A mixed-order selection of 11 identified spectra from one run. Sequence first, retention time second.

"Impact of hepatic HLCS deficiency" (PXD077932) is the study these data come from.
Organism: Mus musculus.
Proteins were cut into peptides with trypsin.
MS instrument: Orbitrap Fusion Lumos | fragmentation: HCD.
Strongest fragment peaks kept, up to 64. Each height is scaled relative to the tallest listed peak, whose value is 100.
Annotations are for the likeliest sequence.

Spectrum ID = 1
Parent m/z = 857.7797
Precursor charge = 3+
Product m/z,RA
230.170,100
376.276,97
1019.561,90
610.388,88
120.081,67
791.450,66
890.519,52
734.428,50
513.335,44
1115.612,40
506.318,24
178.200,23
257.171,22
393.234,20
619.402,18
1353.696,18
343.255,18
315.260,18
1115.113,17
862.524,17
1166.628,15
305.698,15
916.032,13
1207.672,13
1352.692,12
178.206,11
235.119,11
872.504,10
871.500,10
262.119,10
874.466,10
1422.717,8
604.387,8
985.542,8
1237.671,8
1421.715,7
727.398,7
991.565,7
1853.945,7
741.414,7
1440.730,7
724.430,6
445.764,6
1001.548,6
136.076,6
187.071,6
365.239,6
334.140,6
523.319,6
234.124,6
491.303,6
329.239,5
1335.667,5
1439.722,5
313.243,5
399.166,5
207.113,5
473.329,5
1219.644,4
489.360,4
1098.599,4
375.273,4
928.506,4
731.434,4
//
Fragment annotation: 376.28 = y1 +K[+229.1629], 513.34 = y2 +H, 257.17 = y2^2, 610.39 = y3 +P, 305.70 = y3^2, 724.43 = y4 +N, 871.50 = y5 +F, 985.54 = y6 +N, 1219.64 = y8 +SF, 393.23 = b1 +[+229.1629]-Y, 506.32 = b2 +L, 619.40 = b3 +L, 734.43 = b4 +N[+0.9840], 791.45 = b5 +G, 890.52 = b6 +V, 1019.56 = b7 +E, 1166.63 = b8 +F, 1237.67 = b9 +A, 1352.69 = b10 +D, 1439.72 = b11 +S, 872.50 = b6-H2O, 1001.55 = b7-H2O, 1335.67 = b10-NH3, 1421.72 = b11-H2O, 365.24 = a1, 862.52 = a6, 991.57 = a7, 187.07 = AD internal, 234.12 = FN-CO internal, 235.12 = PH internal, 262.12 = FN internal, 334.14 = FAD internal, 120.08 = imm. F, 136.08 = imm. Y, 230.17 = tag ion, 1353.70 = b10+i, 1422.72 = b11-H2O+i, 1440.73 = b11+i
Peptide matches:
1. [+229.1629]-YLLN[+0.9840]GVEFADSFNFNPHK[+229.1629], probability 0.99
Eluted at 74.3 min

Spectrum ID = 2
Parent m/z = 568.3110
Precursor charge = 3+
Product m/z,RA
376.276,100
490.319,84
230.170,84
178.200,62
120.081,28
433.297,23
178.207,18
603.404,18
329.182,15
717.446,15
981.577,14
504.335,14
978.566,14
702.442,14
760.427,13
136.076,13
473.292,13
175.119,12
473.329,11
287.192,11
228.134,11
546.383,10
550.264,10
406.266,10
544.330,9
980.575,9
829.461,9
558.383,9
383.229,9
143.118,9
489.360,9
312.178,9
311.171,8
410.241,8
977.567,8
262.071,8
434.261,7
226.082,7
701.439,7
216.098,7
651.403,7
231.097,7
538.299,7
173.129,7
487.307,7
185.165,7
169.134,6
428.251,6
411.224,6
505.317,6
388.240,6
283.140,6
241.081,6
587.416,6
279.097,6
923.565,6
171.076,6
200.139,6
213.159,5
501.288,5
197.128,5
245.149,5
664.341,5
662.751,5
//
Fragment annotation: 376.28 = y1 +K[+229.1629], 490.32 = y2 +N, 603.40 = y3 +L, 717.45 = y4 +N, 216.10 = b2 +QS, 329.18 = b3 +L, 428.25 = b4 +V, 473.29 = y2-NH3, 829.46 = y5-NH3, 311.17 = b3-H2O, 410.24 = b4-H2O, 411.22 = b4-NH3, 538.30 = b5-H2O, 230.17 = tag ion
Peptide matches:
1. QSLVQATEENLNK[+229.1629], probability 0.99
Eluted at 54.7 min

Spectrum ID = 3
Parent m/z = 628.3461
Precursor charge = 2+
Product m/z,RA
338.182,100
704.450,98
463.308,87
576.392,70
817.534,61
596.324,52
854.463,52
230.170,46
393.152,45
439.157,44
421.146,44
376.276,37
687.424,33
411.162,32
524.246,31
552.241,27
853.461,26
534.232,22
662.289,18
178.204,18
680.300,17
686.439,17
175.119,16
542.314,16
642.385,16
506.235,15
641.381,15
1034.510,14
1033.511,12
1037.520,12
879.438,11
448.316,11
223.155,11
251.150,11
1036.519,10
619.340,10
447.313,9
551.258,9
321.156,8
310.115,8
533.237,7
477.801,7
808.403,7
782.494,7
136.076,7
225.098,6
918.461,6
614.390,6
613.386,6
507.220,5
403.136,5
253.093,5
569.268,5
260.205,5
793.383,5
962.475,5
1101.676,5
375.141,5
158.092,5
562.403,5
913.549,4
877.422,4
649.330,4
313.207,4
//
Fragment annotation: 376.28 = y1 +K[+229.1629], 463.31 = y2 +S, 576.39 = y3 +I, 704.45 = y4 +Q, 817.53 = y5 +L, 477.80 = y6^2 +H, 439.16 = b4, 552.24 = b5 +L, 680.30 = b6 +Q, 793.38 = b7 +I, 686.44 = y4-H2O, 687.42 = y4-NH3, 421.15 = b4-H2O, 534.23 = b5-H2O, 662.29 = b6-H2O, 411.16 = a4, 524.25 = a5, 619.34 = parent-H2O^2, 223.16 = HL-CO internal, 225.10 = DH-CO internal, 251.15 = HL internal, 253.09 = DH internal, 310.12 = GDH internal, 230.17 = tag ion
Peptide matches:
1. EGDHLQISK[+229.1629], probability 0.99
Eluted at 30.8 min

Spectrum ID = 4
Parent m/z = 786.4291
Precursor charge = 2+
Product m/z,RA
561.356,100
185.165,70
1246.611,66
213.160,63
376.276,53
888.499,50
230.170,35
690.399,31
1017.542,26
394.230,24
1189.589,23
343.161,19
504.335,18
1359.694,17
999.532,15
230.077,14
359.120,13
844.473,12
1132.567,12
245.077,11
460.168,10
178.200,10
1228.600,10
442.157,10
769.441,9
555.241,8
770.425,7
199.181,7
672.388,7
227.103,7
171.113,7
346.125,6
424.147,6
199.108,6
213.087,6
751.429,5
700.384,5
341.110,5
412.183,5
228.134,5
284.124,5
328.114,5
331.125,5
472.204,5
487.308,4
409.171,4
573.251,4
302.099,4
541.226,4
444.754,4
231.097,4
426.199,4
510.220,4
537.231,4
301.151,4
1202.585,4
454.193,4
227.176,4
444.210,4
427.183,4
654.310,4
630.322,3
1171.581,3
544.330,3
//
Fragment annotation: 376.28 = y1 +K[+229.1629], 504.34 = y2 +Q, 561.36 = y3 +G, 690.40 = y4 +E, 888.50 = y6 +TP, 444.75 = y6^2, 1017.54 = y7 +E, 1132.57 = y8 +D, 1189.59 = y9 +G, 1246.61 = y10 +G, 1359.69 = y11 +I, 213.16 = b2 +VL, 487.31 = y2-NH3, 544.33 = y3-NH3, 672.39 = y4-H2O, 769.44 = y5-H2O, 770.43 = y5-NH3, 999.53 = y7-H2O, 1171.58 = y9-H2O, 1228.60 = y10-H2O, 185.17 = a2, 171.11 = IG internal, 199.11 = TP internal, 199.18 = LI-CO internal, 213.09 = ET-H2O internal, 227.10 = PE internal, 227.18 = LI internal, 228.13 = IGG internal, 230.08 = GGD internal, 231.10 = ET internal, 245.08 = DE internal, 284.12 = PEG internal, 302.10 = GDE internal, 328.11 = DET-H2O internal, 343.16 = IGGD internal, 346.13 = DET internal, 359.12 = GGDE internal, 412.18 = PEGQ internal, 230.17 = tag ion
Peptide matches:
1. VLIGGDETPEGQK[+229.1629], probability 0.99
Eluted at 39.7 min

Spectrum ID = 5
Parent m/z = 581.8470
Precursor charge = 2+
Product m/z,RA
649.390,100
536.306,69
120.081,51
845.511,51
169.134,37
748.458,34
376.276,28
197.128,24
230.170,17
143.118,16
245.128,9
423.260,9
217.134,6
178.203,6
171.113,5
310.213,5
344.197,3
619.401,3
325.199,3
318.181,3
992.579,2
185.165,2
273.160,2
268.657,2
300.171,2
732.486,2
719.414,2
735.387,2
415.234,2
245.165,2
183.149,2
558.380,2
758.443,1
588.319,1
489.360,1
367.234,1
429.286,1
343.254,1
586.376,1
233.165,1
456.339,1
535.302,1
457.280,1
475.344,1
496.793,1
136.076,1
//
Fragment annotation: 376.28 = y1 +K[+229.1629], 536.31 = y2 +C[+57.0215], 649.39 = y3 +L, 748.46 = y4 +V, 845.51 = y5 +P, 423.26 = y5^2, 992.58 = y6 +F, 496.79 = y6^2, 171.11 = b2 +GI, 318.18 = b3 +F, 415.23 = b4 +P, 300.17 = b3-H2O, 143.12 = a2, 169.13 = PV-CO internal, 197.13 = PV internal, 217.13 = FP-CO internal, 245.13 = FP internal, 310.21 = PVL internal, 344.20 = FPV internal, 457.28 = IFPV internal, 120.08 = imm. F, 230.17 = tag ion
Peptide matches:
1. GIFPVLC[+57.0215]K[+229.1629], probability 0.99
Eluted at 63.1 min

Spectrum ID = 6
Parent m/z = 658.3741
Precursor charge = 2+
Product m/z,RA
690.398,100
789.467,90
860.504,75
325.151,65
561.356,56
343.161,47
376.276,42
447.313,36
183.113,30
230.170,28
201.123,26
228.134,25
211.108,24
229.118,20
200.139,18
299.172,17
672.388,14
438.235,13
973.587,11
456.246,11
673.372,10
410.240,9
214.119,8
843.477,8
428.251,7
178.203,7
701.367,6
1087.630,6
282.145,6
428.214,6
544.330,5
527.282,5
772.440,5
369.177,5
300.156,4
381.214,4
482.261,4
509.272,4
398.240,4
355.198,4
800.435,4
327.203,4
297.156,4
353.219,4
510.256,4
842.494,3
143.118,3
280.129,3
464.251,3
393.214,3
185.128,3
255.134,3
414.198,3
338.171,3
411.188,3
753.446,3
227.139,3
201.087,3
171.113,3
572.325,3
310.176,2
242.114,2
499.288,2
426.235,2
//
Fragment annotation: 376.28 = y1 +K[+229.1629], 447.31 = y2 +A, 561.36 = y3 +N, 690.40 = y4 +E, 789.47 = y5 +V, 860.50 = y6 +A, 973.59 = y7 +L, 1087.63 = y8 +N, 229.12 = b2 +EV, 343.16 = b3 +N, 456.25 = b4 +L, 527.28 = b5 +A, 672.39 = y4-H2O, 673.37 = y4-NH3, 772.44 = y5-NH3, 842.49 = y6-H2O, 843.48 = y6-NH3, 211.11 = b2-H2O, 325.15 = b3-H2O, 438.24 = b4-H2O, 509.27 = b5-H2O, 510.26 = b5-NH3, 201.12 = a2, 428.25 = a4, 499.29 = a5, 143.12 = AV-CO internal, 171.11 = AV internal, 185.13 = LA internal, 200.14 = NL-CO internal, 214.12 = VN internal, 228.13 = NL internal, 282.15 = AVE-H2O internal, 299.17 = NLA internal, 300.16 = AVE internal, 327.20 = VNL internal, 398.24 = VNLA internal, 414.20 = AVEN internal, 230.17 = tag ion
Peptide matches:
1. EVNLAVENAK[+229.1629], probability 0.99
Eluted at 39.4 min

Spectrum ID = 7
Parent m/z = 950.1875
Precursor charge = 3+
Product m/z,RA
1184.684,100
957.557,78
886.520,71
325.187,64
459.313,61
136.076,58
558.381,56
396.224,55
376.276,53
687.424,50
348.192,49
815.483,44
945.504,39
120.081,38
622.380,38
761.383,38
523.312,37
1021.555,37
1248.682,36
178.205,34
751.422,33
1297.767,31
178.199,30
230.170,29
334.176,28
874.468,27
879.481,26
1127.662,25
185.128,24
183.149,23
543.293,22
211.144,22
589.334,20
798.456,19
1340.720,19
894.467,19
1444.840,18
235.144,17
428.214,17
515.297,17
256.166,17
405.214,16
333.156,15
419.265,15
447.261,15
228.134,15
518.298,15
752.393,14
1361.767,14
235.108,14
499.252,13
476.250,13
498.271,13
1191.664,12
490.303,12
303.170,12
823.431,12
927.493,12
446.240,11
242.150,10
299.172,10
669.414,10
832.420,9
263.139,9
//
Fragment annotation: 376.28 = y1 +K[+229.1629], 523.31 = y2 +M[+15.9949], 622.38 = y3 +V, 751.42 = y4 +E, 879.48 = y5 +Q, 1021.56 = y7 +AA, 1191.66 = y9 +GL, 1248.68 = y10 +G, 1361.77 = y11 +I, 185.13 = b2 +LA, 348.19 = b3 +Y, 447.26 = b4 +V, 518.30 = b5 +A, 589.33 = b6 +A, 761.38 = b8 +GD, 874.47 = b9 +L, 945.50 = b10 +A, 1340.72 = b14, 459.31 = y2-CH4SO, 558.38 = y3-CH4SO, 687.42 = y4-CH4SO, 815.48 = y5-CH4SO, 886.52 = y6-CH4SO, 957.56 = y7-CH4SO, 1127.66 = y9-CH4SO, 1184.68 = y10-CH4SO, 1297.77 = y11-CH4SO, 1444.84 = y12-CH4SO, 927.49 = b10-H2O, 419.27 = a4, 490.30 = a5, 228.13 = IGG internal, 242.15 = VAA internal, 256.17 = LAA internal, 299.17 = INA internal, 325.19 = PIN internal, 333.16 = NAF internal, 334.18 = AYV internal, 396.22 = APIN internal, 405.21 = AYVA internal, 428.21 = AQEV internal, 446.24 = INAF internal, 543.29 = PINAF internal, 120.08 = imm. F, 136.08 = imm. Y, 230.17 = tag ion
Peptide matches:
1. LAYVAAGDLAPINAFIGGLAAQEVM[+15.9949]K[+229.1629], probability 0.99
Eluted at 80.0 min

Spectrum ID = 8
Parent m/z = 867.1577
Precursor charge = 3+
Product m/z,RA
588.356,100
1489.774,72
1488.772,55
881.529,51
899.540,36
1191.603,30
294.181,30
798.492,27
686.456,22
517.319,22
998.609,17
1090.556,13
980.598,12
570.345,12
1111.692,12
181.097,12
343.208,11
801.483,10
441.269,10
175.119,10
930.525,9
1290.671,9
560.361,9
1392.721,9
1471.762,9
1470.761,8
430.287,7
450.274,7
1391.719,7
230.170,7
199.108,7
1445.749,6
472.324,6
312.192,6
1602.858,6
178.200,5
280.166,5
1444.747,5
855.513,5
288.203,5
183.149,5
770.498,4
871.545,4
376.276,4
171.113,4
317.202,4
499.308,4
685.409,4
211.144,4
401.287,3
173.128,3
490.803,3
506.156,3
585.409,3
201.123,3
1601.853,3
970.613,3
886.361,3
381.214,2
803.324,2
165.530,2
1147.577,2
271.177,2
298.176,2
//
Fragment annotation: 175.12 = y1 +R, 288.20 = y2 +L, 401.29 = y3 +I, 472.32 = y4 +A, 585.41 = y5 +I, 686.46 = y6 +T, 801.48 = y7 +D, 930.53 = y8 +E, 1090.56 = y9 +C[+57.0215], 1191.60 = y10 +T, 1290.67 = y11 +V, 1391.72 = y12 +T, 1488.77 = y13 +P, 1601.85 = y14 +L, 317.20 = b1 +[+229.1629]-S, 430.29 = b2 +L, 517.32 = b3 +S, 588.36 = b4 +A, 685.41 = b5 +P, 798.49 = b6 +L, 899.54 = b7 +T, 998.61 = b8 +V, 1111.69 = b9 +L, 271.18 = y2-NH3, 1470.76 = y13-H2O, 499.31 = b3-H2O, 570.35 = b4-H2O, 881.53 = b7-H2O, 980.60 = b8-H2O, 560.36 = a4, 770.50 = a6, 871.55 = a7, 970.61 = a8, 171.11 = PT-CO internal, 173.13 = LS-CO internal, 181.10 = PT-H2O internal, 183.15 = PL-CO internal, 199.11 = PT internal, 201.12 = LS internal, 211.14 = PL internal, 280.17 = PTV-H2O internal, 294.18 = PLT-H2O internal, 298.18 = PTV internal, 312.19 = PLT internal, 506.16 = TC[+57.0215]ED internal, 230.17 = tag ion, 1392.72 = y12+i, 1471.76 = y13-H2O+i, 1489.77 = y13+i
Peptide matches:
1. [+229.1629]-SLSAPLTVLPTVTC[+57.0215]EDTIAILR, probability 0.99
Eluted at 75.4 min

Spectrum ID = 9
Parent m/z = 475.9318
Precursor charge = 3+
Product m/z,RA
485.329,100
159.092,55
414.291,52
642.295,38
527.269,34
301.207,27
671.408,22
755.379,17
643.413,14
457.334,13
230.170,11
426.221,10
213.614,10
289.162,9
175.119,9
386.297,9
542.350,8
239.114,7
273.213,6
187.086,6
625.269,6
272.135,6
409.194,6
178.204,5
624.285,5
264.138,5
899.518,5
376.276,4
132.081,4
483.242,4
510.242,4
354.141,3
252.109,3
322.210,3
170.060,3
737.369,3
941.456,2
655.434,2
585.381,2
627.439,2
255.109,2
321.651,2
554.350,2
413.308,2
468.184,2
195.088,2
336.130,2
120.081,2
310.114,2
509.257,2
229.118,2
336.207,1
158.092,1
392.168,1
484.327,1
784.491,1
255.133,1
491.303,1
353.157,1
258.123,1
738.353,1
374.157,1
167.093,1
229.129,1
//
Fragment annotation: 175.12 = y1 +R, 289.16 = y2 +N, 426.22 = y3 +H, 213.61 = y3^2, 527.27 = y4 +T, 264.14 = y4^2, 642.30 = y5 +D, 321.65 = y5^2, 755.38 = y6 +L, 941.46 = y7 +W, 301.21 = b1 +[+229.1629]-A, 414.29 = b2 +L, 485.33 = b3 +A, 671.41 = b4 +W, 784.49 = b5 +L, 899.52 = b6 +D, 158.09 = y1-NH3, 272.14 = y2-NH3, 409.19 = y3-NH3, 509.26 = y4-H2O, 510.24 = y4-NH3, 255.13 = y4-H2O^2, 624.29 = y5-H2O, 625.27 = y5-NH3, 737.37 = y6-H2O, 738.35 = y6-NH3, 273.21 = a1, 386.30 = a2, 457.33 = a3, 643.41 = a4, 229.12 = LD internal, 239.11 = TH internal, 252.11 = HN internal, 258.12 = AW internal, 336.13 = DTH-H2O internal, 353.16 = THN internal, 354.14 = DTH internal, 468.18 = DTHN internal, 159.09 = imm. W, 230.17 = tag ion
Peptide matches:
1. [+229.1629]-ALAWLDTHNR, probability 0.99
Eluted at 57.2 min

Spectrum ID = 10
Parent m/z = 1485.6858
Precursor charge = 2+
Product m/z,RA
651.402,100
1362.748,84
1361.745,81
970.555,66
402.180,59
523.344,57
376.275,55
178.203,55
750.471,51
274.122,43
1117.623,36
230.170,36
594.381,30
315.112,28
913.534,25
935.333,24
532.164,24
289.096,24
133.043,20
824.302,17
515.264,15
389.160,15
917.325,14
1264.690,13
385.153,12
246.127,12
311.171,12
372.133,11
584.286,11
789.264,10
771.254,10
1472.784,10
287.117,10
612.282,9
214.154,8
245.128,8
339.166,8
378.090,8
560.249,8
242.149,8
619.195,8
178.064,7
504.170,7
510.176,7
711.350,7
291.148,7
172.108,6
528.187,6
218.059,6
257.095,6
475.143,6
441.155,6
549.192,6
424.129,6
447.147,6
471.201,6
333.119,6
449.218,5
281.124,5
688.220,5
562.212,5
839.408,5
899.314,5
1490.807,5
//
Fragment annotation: 376.28 = y1 +K[+229.1629], 523.34 = y2 +F, 594.38 = y3 +A, 651.40 = y4 +G, 750.47 = y5 +V, 913.53 = y6 +Y, 970.56 = y7 +G, 1117.62 = y8 +F, 1264.69 = y9 +F, 1361.75 = y10 +P, 274.12 = b2 +LC[+57.0215], 402.18 = b3 +Q, 515.26 = b4 +L, 1472.78 = y11-NH3, 385.15 = b3-NH3, 246.13 = a2, 214.15 = QL-CO internal, 218.06 = GC[+57.0215] internal, 242.15 = QL internal, 245.13 = PF internal, 289.10 = C[+57.0215]Q internal, 315.11 = C[+57.0215]PG internal, 372.13 = PGC[+57.0215]G internal, 378.09 = C[+57.0215]GC[+57.0215] internal, 449.22 = PFFG internal, 475.14 = C[+57.0215]PGC[+57.0215] internal, 532.16 = PGC[+57.0215]GC[+57.0215] internal, 562.21 = C[+57.0215]QLC[+57.0215] internal, 612.28 = PFFGY internal, 619.20 = PGC[+57.0215]GC[+57.0215]S internal, 711.35 = PFFGYV internal, 133.04 = imm. C(cam), 230.17 = tag ion, 1362.75 = y10+i
Peptide matches:
1. LC[+57.0215]QLC[+57.0215]PGC[+57.0215]GC[+57.0215]SSTQPFFGYVGAFK[+229.1629], probability 0.99
Eluted at 68.8 min

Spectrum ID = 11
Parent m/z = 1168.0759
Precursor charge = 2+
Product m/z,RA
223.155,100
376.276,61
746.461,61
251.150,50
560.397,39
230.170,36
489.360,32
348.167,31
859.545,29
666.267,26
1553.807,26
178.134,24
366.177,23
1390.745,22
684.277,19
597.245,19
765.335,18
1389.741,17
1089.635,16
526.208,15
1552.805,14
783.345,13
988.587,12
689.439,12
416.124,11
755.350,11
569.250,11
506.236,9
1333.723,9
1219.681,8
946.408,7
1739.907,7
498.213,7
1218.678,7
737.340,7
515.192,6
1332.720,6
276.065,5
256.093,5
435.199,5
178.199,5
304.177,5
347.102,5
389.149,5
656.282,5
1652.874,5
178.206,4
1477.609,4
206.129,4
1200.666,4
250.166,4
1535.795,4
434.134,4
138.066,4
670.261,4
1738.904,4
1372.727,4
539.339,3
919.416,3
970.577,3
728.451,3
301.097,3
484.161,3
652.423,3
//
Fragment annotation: 376.28 = y1 +K[+229.1629], 489.36 = y2 +L, 560.40 = y3 +A, 689.44 = y4 +E, 746.46 = y5 +G, 859.55 = y6 +I, 988.59 = y7 +E, 1089.64 = y8 +T, 1218.68 = y9 +E, 1332.72 = y10 +N, 1389.74 = y11 +G, 1552.81 = y12 +Y, 1738.90 = y14 +SV, 251.15 = b2 +HI, 366.18 = b3 +D, 526.21 = b4 +C[+57.0215], 597.25 = b5 +A, 684.28 = b6 +S, 783.35 = b7 +V, 946.41 = b8 +Y, 728.45 = y5-H2O, 970.58 = y7-H2O, 1200.67 = y9-H2O, 1372.73 = y11-NH3, 348.17 = b3-H2O, 666.27 = b6-H2O, 765.34 = b7-H2O, 223.16 = a2, 498.21 = a4, 569.25 = a5, 656.28 = a6, 755.35 = a7, 276.07 = DC[+57.0215] internal, 347.10 = DC[+57.0215]A internal, 389.15 = IDC[+57.0215] internal, 434.13 = DC[+57.0215]AS internal, 230.17 = tag ion, 1219.68 = y9+i, 1333.72 = y10+i, 1390.75 = y11+i, 1553.81 = y12+i, 1739.91 = y14+i
Peptide matches:
1. HIDC[+57.0215]ASVYGNETEIGEALK[+229.1629], probability 0.99
Eluted at 56.3 min